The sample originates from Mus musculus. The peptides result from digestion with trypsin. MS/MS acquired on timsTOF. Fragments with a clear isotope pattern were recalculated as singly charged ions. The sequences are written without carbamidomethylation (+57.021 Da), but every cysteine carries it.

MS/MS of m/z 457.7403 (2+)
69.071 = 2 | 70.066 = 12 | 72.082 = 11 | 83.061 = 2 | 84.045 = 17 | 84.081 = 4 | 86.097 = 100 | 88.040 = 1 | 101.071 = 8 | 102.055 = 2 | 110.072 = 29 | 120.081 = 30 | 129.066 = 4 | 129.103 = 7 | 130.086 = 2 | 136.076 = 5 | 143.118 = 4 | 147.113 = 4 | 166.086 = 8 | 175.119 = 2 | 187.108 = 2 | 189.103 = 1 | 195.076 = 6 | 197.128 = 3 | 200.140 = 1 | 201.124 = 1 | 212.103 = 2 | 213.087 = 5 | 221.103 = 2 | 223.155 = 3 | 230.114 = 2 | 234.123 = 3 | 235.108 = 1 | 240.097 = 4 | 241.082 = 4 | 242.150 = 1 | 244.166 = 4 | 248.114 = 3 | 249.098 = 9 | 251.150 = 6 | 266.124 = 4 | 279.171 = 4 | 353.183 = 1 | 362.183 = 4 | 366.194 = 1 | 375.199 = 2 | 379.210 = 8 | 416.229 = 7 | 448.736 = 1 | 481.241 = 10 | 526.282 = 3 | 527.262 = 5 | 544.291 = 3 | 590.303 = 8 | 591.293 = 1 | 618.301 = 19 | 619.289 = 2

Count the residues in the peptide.
Its length is 7 residues.

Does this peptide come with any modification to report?
No, there is none to report.

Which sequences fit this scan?
QEIQHLF
Est. probability: 95%

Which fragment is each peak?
{"y1": 166.086, "y2": 279.171, "y3": 416.229, "y4": 544.291, "b6^2+": 375.199, "y4-H2O": 526.282, "y4-NH3": 527.262, "b2-H2O": 240.097, "b2-NH3": 241.082, "b3-H2O": 353.183, "b4-H2O": 481.241, "b5-H2O": 618.301, "b5-NH3": 619.289, "b6-H2O^2+": 366.194, "a1": 101.071, "a2": 230.114, "precursor-H2O^2+": 448.736, "int HL-CO": 223.155, "int IQ": 242.150, "int HL": 251.150, "int QH": 266.124, "int IQH": 379.210, "imm. E-H2O": 84.045, "imm. L/I": 86.097, "imm. E": 102.055, "imm. H": 110.072, "imm. F": 120.081}

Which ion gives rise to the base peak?
m/z 86.097 represents imm. L/I, namely the immonium ion of leucine or isoleucine.

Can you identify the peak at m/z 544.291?
The peak at m/z 544.291 is the ion y4, which here means the last 4 residues (QHLF), charge 1+.

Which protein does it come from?
Dolichyl-diphosphooligosaccharide--protein glycosyltransferase subunit 2 (Rpn2, Q9DBG6), residues 524 to 530.

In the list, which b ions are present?
b6.